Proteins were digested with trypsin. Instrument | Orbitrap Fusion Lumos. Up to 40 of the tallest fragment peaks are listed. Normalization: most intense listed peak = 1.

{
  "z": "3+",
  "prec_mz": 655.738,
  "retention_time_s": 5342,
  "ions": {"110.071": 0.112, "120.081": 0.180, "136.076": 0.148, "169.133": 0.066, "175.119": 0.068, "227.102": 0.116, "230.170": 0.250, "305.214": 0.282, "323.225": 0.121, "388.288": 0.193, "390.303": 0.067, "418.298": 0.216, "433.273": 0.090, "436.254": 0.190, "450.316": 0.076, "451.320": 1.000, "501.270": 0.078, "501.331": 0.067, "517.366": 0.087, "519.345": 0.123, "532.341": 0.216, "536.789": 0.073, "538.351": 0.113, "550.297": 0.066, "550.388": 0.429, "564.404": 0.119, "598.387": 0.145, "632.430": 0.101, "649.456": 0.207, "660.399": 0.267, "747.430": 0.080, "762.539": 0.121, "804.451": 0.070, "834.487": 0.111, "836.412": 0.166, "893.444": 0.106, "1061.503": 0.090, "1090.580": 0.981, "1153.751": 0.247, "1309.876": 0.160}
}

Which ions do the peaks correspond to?
m/z 451.320: y1
m/z 550.388: y2
m/z 649.456: y3
m/z 762.539: y4
m/z 433.273: b2
m/z 532.341: b3
m/z 660.399: b4
m/z 747.430: b5
m/z 804.451: b6
m/z 1090.580: b9
m/z 632.430: y3-NH3
m/z 305.214: cleaved tag

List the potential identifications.
(+304.21)-AGVQSGTNALLVVK(+304.21) [99%]

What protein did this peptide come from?
RNA polymerase II-associated factor 1 homolog (Paf1, Q8K2T8), residues 339 to 352.

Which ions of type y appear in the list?
y1, y2, y3 and y4.

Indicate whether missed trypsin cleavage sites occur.
It has none.

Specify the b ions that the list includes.
b2, b3, b4, b5, b6 and b9.